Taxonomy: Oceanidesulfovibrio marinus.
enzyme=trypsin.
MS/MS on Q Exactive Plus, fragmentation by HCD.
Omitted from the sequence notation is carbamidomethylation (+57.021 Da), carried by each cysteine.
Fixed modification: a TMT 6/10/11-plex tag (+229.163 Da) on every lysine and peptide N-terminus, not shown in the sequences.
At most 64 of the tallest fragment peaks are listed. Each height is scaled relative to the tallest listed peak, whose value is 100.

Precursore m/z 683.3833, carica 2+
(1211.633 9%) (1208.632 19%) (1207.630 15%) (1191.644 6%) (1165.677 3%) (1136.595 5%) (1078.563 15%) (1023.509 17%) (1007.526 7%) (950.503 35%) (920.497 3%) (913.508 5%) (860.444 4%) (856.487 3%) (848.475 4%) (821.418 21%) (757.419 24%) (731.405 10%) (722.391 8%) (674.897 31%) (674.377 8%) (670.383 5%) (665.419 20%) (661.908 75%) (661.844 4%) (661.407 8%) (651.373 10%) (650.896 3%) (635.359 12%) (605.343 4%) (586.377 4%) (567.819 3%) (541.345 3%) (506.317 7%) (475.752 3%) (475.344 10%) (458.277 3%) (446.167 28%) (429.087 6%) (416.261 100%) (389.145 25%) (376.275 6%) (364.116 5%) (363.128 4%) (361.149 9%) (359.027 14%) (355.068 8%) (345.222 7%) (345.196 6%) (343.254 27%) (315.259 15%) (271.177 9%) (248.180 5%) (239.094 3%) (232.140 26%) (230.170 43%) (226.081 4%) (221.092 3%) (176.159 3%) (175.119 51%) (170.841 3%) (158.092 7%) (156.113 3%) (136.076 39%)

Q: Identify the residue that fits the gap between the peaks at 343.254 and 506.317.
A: The match is tyrosine (Y): gap 163.063, residue mass 163.063.

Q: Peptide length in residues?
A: Residue count: 10.

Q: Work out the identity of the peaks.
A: 136.076 imm. Y, 158.092 y1-NH3, 175.119 y1, 230.170 whole tag, 271.177 y2-NH3, 315.259 a1, 343.254 b1, 416.261 y4, 506.317 b2, 635.359 b3, 674.377 precursor-H2O²⁺, 722.391 b4, 731.405 y7, 860.444 y8, 950.503 b6, 1007.526 b7, 1023.509 y9, 1078.563 b8, 1191.644 b9

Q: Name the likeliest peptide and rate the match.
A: {"LYESLDGAIR": "almost certain"}

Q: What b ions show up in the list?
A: b1, b2, b3, b4, b6, b7, b8 and b9.

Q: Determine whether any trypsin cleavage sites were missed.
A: Missed cleavages: none.